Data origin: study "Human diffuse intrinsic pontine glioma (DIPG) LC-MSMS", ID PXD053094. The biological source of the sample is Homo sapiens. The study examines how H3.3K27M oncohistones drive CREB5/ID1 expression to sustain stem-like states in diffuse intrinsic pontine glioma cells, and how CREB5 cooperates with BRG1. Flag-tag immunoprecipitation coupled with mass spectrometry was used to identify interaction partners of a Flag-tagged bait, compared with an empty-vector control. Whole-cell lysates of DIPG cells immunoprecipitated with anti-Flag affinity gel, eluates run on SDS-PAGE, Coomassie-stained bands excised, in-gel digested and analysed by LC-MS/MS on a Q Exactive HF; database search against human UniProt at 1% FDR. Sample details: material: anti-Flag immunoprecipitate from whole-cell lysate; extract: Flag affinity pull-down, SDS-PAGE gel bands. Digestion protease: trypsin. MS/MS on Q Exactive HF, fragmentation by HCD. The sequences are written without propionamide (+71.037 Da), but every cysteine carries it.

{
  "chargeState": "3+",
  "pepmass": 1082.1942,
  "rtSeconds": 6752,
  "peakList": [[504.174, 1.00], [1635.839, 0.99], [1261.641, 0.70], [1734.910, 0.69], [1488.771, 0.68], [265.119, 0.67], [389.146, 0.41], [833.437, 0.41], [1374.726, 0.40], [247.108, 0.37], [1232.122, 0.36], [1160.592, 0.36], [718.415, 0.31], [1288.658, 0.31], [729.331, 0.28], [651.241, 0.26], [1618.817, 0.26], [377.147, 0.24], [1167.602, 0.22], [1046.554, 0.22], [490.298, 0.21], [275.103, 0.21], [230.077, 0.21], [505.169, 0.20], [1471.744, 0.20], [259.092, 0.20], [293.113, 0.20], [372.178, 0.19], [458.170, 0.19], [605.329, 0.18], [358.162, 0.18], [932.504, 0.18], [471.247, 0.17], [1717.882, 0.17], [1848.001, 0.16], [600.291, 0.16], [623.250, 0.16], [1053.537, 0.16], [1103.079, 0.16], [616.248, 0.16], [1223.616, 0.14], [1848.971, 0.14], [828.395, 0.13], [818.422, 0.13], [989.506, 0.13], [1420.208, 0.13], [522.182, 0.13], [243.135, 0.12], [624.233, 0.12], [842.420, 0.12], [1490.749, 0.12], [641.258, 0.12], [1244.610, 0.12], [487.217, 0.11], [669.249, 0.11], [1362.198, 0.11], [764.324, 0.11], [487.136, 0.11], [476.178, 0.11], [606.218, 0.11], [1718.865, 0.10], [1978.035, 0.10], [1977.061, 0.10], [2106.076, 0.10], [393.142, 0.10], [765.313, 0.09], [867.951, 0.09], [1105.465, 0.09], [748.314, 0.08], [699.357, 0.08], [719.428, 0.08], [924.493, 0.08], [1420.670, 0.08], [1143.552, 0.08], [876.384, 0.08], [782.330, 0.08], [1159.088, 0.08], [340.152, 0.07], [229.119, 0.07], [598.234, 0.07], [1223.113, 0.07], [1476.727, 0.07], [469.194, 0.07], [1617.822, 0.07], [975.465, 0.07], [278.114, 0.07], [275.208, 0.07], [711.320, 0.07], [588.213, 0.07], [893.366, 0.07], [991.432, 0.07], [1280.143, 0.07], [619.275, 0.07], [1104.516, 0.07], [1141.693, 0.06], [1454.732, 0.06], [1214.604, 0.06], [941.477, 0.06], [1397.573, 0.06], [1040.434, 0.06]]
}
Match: EYNDFLEEVEEIVFNLTNNVDLDNTKK, probability 0.99
Chemical formula: C143H218N34O52
Backbone bonds with an ion: 22 of 26
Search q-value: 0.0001
Species: Homo sapiens
Observed mass: 3243.561 Da
Order not shown by the fragments: E1-Y2, N3-D4, N24-T25
What each peak is: 229.119: int EV; 230.077: int ND; 243.135: int LE; 259.092: int EE; 265.119: a2+; 275.103: b2-H2O+; 275.208: y2+; 278.114: int YN; 293.113: b2+; 340.152: int EEV-H2O; 358.162: int EEV; 372.178: int LEE; 377.147: int NDF; 389.146: b3-H2O+; 393.142: int YND; 471.247: int LEEV; 490.298: y4+; 504.174: b4-H2O+; 522.182: b4+; 605.329: y5+; 641.258: a5+; 651.241: b5-H2O+; 669.249: b5+; 718.415: y6+; 764.324: b6-H2O+; 765.313: b6-NH3+; 782.330: b6+; 818.422: y14++; 833.437: y7+; 867.951: y15++; 893.366: b7-H2O+; 924.493: y16++; 932.504: y8+; 1040.434: b8+; 1046.554: y9+; 1053.537: y18++; 1103.079: y19++; 1143.552: y10-NH3+; 1159.088: y20-NH3++; 1160.592: y10+; 1167.602: y20++; 1223.113: y21-H2O++; 1223.616: y21-NH3++; 1232.122: y21++; 1244.610: y11-NH3+; 1261.641: y11+; 1280.143: y22-NH3++; 1288.658: y22++; 1362.198: y23++; 1374.726: y12+; 1397.573: b11+; 1471.744: y13-NH3+; 1476.727: y25++; 1488.771: y13+; 1617.822: y14-H2O+; 1618.817: y14-NH3+; 1635.839: y14+; 1717.882: y15-NH3+; 1734.910: y15+; 1848.001: y16+; 1977.061: y17+; 2106.076: y18+